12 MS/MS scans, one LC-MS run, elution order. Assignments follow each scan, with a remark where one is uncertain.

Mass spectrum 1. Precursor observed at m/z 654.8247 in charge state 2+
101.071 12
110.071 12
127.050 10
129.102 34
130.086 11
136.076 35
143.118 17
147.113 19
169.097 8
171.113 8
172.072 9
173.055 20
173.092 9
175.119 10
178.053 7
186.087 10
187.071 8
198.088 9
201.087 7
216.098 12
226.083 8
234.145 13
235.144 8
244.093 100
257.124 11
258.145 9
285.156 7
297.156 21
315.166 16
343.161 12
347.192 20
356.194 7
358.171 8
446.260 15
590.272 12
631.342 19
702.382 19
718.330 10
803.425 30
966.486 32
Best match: GN(+0.98)AVYTAGQVAEK, confident, 98%
Fragment matches:
101.071 12 imm. Q
110.071 12 unknown
127.050 10 unknown
129.102 34 y1-H2O
130.086 11 y1-NH3
136.076 35 imm. Y
143.118 17 internal AV-CO
147.113 19 y1
169.097 8 unknown
171.113 8 internal AV
172.072 9 unknown
173.055 20 b2
173.092 9 internal TA
175.119 10 unknown
178.053 7 unknown
186.087 10 internal GQ
187.071 8 internal N(+0.98)A
198.088 9 unknown
201.087 7 internal AE
216.098 12 a3
226.083 8 b3-H2O
234.145 13 unknown
235.144 8 unknown
244.093 100 b3
257.124 11 internal AGQ
258.145 9 y2-H2O
285.156 7 internal GQV
297.156 21 unknown
315.166 16 a4
343.161 12 b4
347.192 20 y3
356.194 7 internal AGQV
358.171 8 internal TAGQ
446.260 15 y4
590.272 12 unknown
631.342 19 y6
702.382 19 y7
718.330 10 unknown
803.425 30 y8
966.486 32 y9

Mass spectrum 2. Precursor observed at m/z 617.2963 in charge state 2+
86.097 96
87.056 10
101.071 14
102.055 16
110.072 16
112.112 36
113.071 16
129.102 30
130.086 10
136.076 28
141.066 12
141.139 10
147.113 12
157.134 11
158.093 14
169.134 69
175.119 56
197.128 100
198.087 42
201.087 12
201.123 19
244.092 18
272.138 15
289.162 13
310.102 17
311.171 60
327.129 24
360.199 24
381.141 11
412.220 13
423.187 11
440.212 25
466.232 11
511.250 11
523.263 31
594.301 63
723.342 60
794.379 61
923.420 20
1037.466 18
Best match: (+26.02)-LGNEAEAYANR, probable, 85%; or other, unlikely, 15%
Fragment matches:
86.097 96 imm. L/I
87.056 10 imm. N
101.071 14 unknown
102.055 16 imm. E
110.072 16 unknown
112.112 36 a1
113.071 16 unknown
129.102 30 unknown
130.086 10 unknown
136.076 28 imm. Y
141.066 12 unknown
141.139 10 unknown
147.113 12 unknown
157.134 11 unknown
158.093 14 y1-NH3
169.134 69 a2
175.119 56 y1
197.128 100 b2
198.087 42 unknown
201.087 12 internal EA
201.123 19 unknown
244.092 18 internal NE
272.138 15 y2-NH3
289.162 13 y2
310.102 17 unknown
311.171 60 b3
327.129 24 unknown
360.199 24 y3
381.141 11 unknown
412.220 13 a4
423.187 11 b4-NH3
440.212 25 b4
466.232 11 unknown
511.250 11 b5
523.263 31 y4
594.301 63 y5
723.342 60 y6
794.379 61 y7
923.420 20 y8
1037.466 18 y9

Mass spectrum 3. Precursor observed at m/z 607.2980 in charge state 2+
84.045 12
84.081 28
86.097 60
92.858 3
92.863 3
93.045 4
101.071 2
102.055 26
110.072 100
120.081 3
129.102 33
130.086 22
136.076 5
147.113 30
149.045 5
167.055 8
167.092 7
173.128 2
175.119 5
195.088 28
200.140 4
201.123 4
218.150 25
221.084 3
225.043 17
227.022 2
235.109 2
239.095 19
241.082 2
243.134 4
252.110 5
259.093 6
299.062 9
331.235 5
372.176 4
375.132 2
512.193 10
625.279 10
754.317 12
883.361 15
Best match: no confident match

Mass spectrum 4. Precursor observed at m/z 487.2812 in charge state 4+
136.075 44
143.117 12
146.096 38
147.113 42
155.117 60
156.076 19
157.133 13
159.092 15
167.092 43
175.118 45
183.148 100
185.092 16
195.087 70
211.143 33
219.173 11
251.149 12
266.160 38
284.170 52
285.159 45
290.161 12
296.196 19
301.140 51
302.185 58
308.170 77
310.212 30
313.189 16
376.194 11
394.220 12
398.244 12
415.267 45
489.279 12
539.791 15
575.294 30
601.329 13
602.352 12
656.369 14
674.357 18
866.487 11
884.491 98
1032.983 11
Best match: (+26.02)-FKLPSGVIGHPIVYQHK, probable, 85%; or other, unlikely, 15%
Fragment matches:
136.075 44 imm. Y
143.117 12 unknown
146.096 38 a1
147.113 42 y1
155.117 60 unknown
156.076 19 unknown
157.133 13 unknown
159.092 15 unknown
167.092 43 internal GH-CO
175.118 45 unknown
183.148 100 internal LP-CO
185.092 16 internal PS
195.087 70 internal GH
211.143 33 internal LP
219.173 11 unknown
251.149 12 unknown
266.160 38 y2-H2O
284.170 52 y2
285.159 45 b2-NH3
290.161 12 unknown
296.196 19 unknown
301.140 51 unknown
302.185 58 b2
308.170 77 internal IGH
310.212 30 internal PIV
313.189 16 unknown
376.194 11 unknown
394.220 12 y6++
398.244 12 b3-NH3
415.267 45 b3
489.279 12 unknown
539.791 15 y9++
575.294 30 y4
601.329 13 internal PIVYQ
602.352 12 unknown
656.369 14 b6
674.357 18 y5
866.487 11 unknown
884.491 98 y7
1032.983 11 unknown

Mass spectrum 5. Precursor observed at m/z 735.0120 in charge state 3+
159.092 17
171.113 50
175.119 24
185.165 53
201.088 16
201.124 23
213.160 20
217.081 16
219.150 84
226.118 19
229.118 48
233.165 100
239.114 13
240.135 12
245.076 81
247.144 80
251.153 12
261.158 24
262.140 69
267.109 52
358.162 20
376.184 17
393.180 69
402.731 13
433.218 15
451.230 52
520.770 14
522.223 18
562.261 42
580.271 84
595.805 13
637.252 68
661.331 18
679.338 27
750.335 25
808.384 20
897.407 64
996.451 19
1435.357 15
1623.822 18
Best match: EAIHEVENN(+0.98)GIVFIDEMDK, likely, 80%; or EAIHEVEN(+0.98)NGIVFIDEMDK, unlikely, 10%
Fragment matches (top candidate):
159.092 17 unknown
171.113 50 internal GI
175.119 24 unknown
185.165 53 internal IV-CO
201.088 16 b2
201.124 23 internal EV-CO
213.160 20 internal IV
217.081 16 internal DE-CO
219.150 84 internal VF-CO
226.118 19 b4++
229.118 48 internal EV
233.165 100 internal FI-CO
239.114 13 internal HE-CO
240.135 12 unknown
245.076 81 internal DE
247.144 80 internal VF
251.153 12 internal IH
261.158 24 internal FI
262.140 69 y2
267.109 52 internal HE
358.162 20 internal EVE
376.184 17 internal FID
393.180 69 y3
402.731 13 unknown
433.218 15 b4-H2O
451.230 52 b4
520.770 14 unknown
522.223 18 y4
562.261 42 b5-H2O
580.271 84 b5
595.805 13 unknown
637.252 68 y5
661.331 18 b6-H2O
679.338 27 b6
750.335 25 y6
808.384 20 b7
897.407 64 y7
996.451 19 unknown
1435.357 15 unknown
1623.822 18 unknown

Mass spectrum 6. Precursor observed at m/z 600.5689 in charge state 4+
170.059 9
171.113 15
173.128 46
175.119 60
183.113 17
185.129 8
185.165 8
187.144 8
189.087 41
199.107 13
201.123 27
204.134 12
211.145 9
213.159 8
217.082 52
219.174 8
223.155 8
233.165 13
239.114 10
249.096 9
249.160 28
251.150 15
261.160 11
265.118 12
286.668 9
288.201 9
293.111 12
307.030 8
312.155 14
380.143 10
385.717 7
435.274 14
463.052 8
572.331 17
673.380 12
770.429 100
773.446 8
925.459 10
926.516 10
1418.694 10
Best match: ISEYIFQHLNN(+0.98)IGVPTHFIR, possible, 40%; or ISEYIFQHLN(+0.98)NIGVPTHFIR, unlikely, 35%; or ISEYIFQ(+0.98)HLNNIGVPTHFIR, unlikely, 10%; or other, unlikely, 15%
Fragment matches (top candidate):
170.059 9 unknown
171.113 15 internal IG
173.128 46 a2
175.119 60 y1
183.113 17 b2-H2O
185.129 8 unknown
185.165 8 unknown
187.144 8 unknown
189.087 41 internal SE-CO
199.107 13 internal PT
201.123 27 b2
204.134 12 unknown
211.145 9 unknown
213.159 8 unknown
217.082 52 internal SE
219.174 8 unknown
223.155 8 internal HL-CO
233.165 13 internal IF-CO
239.114 10 internal TH
249.096 9 unknown
249.160 28 unknown
251.150 15 internal HL
261.160 11 internal IF
265.118 12 internal EY-CO
286.668 9 y4++
288.201 9 y2
293.111 12 internal EY
307.030 8 unknown
312.155 14 b3-H2O
380.143 10 internal SEY
385.717 7 y6++
435.274 14 y3
463.052 8 unknown
572.331 17 y4
673.380 12 y5
770.429 100 y6
773.446 8 unknown
925.459 10 unknown
926.516 10 y8
1418.694 10 unknown

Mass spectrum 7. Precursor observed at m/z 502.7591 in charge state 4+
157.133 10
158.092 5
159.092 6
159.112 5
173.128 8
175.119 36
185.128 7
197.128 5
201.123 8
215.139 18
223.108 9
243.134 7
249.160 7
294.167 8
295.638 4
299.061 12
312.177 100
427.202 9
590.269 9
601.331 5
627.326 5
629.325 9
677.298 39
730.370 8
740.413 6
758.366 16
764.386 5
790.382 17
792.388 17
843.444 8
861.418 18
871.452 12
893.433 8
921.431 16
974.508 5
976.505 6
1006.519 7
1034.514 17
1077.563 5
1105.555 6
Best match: VE(+14.02)IRPMMYLALSYDHR, probable, 85%; or other, unlikely, 15%
Fragment matches:
157.133 10 internal LA-CO
158.092 5 y1-NH3
159.092 6 unknown
159.112 5 unknown
173.128 8 internal LS-CO
175.119 36 y1
185.128 7 internal LA
197.128 5 unknown
201.123 8 internal LS
215.139 18 a2
223.108 9 unknown
243.134 7 b2
249.160 7 unknown
294.167 8 y2-H2O
295.638 4 y4++
299.061 12 unknown
312.177 100 y2
427.202 9 y3
590.269 9 y4
601.331 5 unknown
627.326 5 unknown
629.325 9 unknown
677.298 39 y5
730.370 8 unknown
740.413 6 b6
758.366 16 unknown
764.386 5 unknown
790.382 17 y6
792.388 17 unknown
843.444 8 unknown
861.418 18 y7
871.452 12 b7
893.433 8 unknown
921.431 16 unknown
974.508 5 y8
976.505 6 unknown
1006.519 7 a8
1034.514 17 b8
1077.563 5 unknown
1105.555 6 unknown

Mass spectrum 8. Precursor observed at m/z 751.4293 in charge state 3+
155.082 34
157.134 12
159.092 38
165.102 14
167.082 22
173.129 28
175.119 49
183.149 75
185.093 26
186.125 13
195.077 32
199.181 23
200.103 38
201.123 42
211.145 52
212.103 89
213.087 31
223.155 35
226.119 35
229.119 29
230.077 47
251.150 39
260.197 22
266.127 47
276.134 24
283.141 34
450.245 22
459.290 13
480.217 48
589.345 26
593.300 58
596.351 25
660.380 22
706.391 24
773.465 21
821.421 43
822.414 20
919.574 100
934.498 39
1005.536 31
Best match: N(+0.98)NIHIIDLAQTVPLLHQALK, possible, 60%; or NN(+0.98)IHIIDLAQTVPLLHQALK, unlikely, 35%
The site of the modification is ambiguous.
Fragment matches (top candidate):
155.082 34 unknown
157.134 12 unknown
159.092 38 unknown
165.102 14 unknown
167.082 22 unknown
173.129 28 unknown
175.119 49 unknown
183.149 75 unknown
185.093 26 unknown
186.125 13 unknown
195.077 32 unknown
199.181 23 unknown
200.103 38 unknown
201.123 42 unknown
211.145 52 unknown
212.103 89 unknown
213.087 31 unknown
223.155 35 unknown
226.119 35 unknown
229.119 29 unknown
230.077 47 b2
251.150 39 unknown
260.197 22 y2
266.127 47 unknown
276.134 24 unknown
283.141 34 unknown
450.245 22 internal LHQA
459.290 13 y4
480.217 48 b4
589.345 26 internal PLLHQ
593.300 58 b5
596.351 25 y5
660.380 22 internal PLLHQA
706.391 24 b6
773.465 21 unknown
821.421 43 b7
822.414 20 unknown
919.574 100 y8
934.498 39 b8
1005.536 31 b9

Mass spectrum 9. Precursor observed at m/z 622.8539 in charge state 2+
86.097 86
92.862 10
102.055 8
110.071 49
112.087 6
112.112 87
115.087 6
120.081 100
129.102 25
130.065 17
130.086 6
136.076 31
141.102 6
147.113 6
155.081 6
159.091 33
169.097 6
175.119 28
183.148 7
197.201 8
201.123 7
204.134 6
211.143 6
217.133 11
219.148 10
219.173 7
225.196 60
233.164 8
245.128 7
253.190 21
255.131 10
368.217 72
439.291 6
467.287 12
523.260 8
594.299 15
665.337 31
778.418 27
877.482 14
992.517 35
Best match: (+26.02)-ILDVIAAAGGYR, likely, 80%; or other, unlikely, 20%
Fragment matches:
86.097 86 imm. L/I
92.862 10 unknown
102.055 8 unknown
110.071 49 unknown
112.087 6 imm. R-NH3
112.112 87 a1
115.087 6 unknown
120.081 100 unknown
129.102 25 unknown
130.065 17 unknown
130.086 6 unknown
136.076 31 imm. Y
141.102 6 unknown
147.113 6 unknown
155.081 6 unknown
159.091 33 unknown
169.097 6 unknown
175.119 28 y1
183.148 7 unknown
197.201 8 unknown
201.123 7 unknown
204.134 6 unknown
211.143 6 unknown
217.133 11 unknown
219.148 10 unknown
219.173 7 unknown
225.196 60 a2
233.164 8 unknown
245.128 7 unknown
253.190 21 b2
255.131 10 unknown
368.217 72 b3
439.291 6 a4
467.287 12 b4
523.260 8 y5
594.299 15 y6
665.337 31 y7
778.418 27 y8
877.482 14 y9
992.517 35 y10

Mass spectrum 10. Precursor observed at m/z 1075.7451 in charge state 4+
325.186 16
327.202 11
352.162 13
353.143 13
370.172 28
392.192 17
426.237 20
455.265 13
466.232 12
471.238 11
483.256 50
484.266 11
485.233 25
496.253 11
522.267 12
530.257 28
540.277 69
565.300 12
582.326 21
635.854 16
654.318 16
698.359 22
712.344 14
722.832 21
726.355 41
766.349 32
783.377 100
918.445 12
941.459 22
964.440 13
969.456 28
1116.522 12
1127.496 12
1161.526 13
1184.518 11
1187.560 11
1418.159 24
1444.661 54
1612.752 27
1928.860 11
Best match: (+26.02)-IGGGTNWGWFAYDPGTNLIYYGSGNPAPWNETMRPGDNK, unlikely, 30%; or other, likely, 70%
Fragment matches:
325.186 16 unknown
327.202 11 unknown
352.162 13 unknown
353.143 13 unknown
370.172 28 internal PGTN
392.192 17 unknown
426.237 20 unknown
455.265 13 unknown
466.232 12 unknown
471.238 11 unknown
483.256 50 internal PGTNL
484.266 11 unknown
485.233 25 unknown
496.253 11 unknown
522.267 12 unknown
530.257 28 y5
540.277 69 unknown
565.300 12 unknown
582.326 21 unknown
635.854 16 unknown
654.318 16 unknown
698.359 22 unknown
712.344 14 b7
722.832 21 y12++
726.355 41 unknown
766.349 32 unknown
783.377 100 unknown
918.445 12 y8
941.459 22 unknown
964.440 13 y18++
969.456 28 unknown
1116.522 12 unknown
1127.496 12 y20++
1161.526 13 y10
1184.518 11 unknown
1187.560 11 unknown
1418.159 24 unknown
1444.661 54 y12
1612.752 27 y14
1928.860 11 unknown

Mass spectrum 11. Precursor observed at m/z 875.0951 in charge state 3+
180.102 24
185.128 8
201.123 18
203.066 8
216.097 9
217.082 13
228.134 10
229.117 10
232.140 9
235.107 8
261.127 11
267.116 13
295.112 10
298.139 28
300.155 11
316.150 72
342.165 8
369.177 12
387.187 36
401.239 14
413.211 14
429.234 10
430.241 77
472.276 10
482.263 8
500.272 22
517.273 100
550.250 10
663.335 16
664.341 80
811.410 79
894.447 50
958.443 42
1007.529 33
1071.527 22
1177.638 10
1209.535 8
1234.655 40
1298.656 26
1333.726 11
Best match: LSDLAYDTDSQIGGLLM(+15.99)FFSPTGR with an M+3 precursor, confident, 99%
Fragment matches:
180.102 24 unknown
185.128 8 internal LA
201.123 18 b2
203.066 8 internal SD
216.097 9 internal SQ
217.082 13 internal DT
228.134 10 internal IGG
229.117 10 internal DL
232.140 9 y2
235.107 8 internal AY
261.127 11 internal LM(+15.99)
267.116 13 internal M(+15.99)F-CO
295.112 10 internal M(+15.99)F
298.139 28 b3-H2O
300.155 11 internal DLA
316.150 72 b3
342.165 8 unknown
369.177 12 unknown
387.187 36 internal SDLA
401.239 14 a4
413.211 14 y4-NH3
429.234 10 b4
430.241 77 y4
472.276 10 a5
482.263 8 b5-H2O
500.272 22 b5
517.273 100 y5
550.250 10 unknown
663.335 16 b6
664.341 80 y6
811.410 79 y7
894.447 50 y8-CH4SO
958.443 42 y8
1007.529 33 y9-CH4SO
1071.527 22 y9
1177.638 10 y11-CH4SO
1209.535 8 b11
1234.655 40 y12-CH4SO
1298.656 26 y12
1333.726 11 unknown

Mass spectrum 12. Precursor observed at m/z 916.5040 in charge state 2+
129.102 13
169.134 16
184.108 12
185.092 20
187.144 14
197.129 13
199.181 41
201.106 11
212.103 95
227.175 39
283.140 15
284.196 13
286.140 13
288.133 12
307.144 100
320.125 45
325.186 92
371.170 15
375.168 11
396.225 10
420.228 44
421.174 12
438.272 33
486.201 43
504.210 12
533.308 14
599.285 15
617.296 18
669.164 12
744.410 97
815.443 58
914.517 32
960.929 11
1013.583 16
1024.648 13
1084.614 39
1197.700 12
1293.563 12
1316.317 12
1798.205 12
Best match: DGFTTLLAVVAPNLLC(+57.02)K, confident, 99%
Fragment matches:
129.102 13 y1-H2O
169.134 16 unknown
184.108 12 internal PN-CO
185.092 20 unknown
187.144 14 unknown
197.129 13 unknown
199.181 41 internal LL-CO
201.106 11 unknown
212.103 95 internal PN
227.175 39 internal LL
283.140 15 internal APN
284.196 13 internal LAV
286.140 13 unknown
288.133 12 unknown
307.144 100 y2
320.125 45 b3
325.186 92 internal PNL
371.170 15 unknown
375.168 11 unknown
396.225 10 internal APNL
420.228 44 y3
421.174 12 b4
438.272 33 internal PNLL
486.201 43 unknown
504.210 12 b5-H2O
533.308 14 y4
599.285 15 unknown
617.296 18 b6-H2O
669.164 12 unknown
744.410 97 y6
815.443 58 y7
914.517 32 y8
960.929 11 unknown
1013.583 16 y9
1024.648 13 unknown
1084.614 39 y10
1197.700 12 y11
1293.563 12 unknown
1316.317 12 unknown
1798.205 12 unknown

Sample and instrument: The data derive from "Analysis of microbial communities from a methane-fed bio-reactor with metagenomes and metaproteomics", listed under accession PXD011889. Microbial communities from a methane-fed bioreactor using selenate as the electron acceptor were studied to link community members to methane oxidation and selenate reduction. Metagenomes from biological replicates served as the protein database for metaproteomic detection of expressed proteins. Recorded for this sample: organism: bioreactor microbial community (Methylocystis, Pseudoxanthomonas, Meiothermus); treatment: methane with selenate as electron acceptor. The sample was digested using trypsin. Acquisition details: instrument Q Exactive Plus, fragmentation HCD.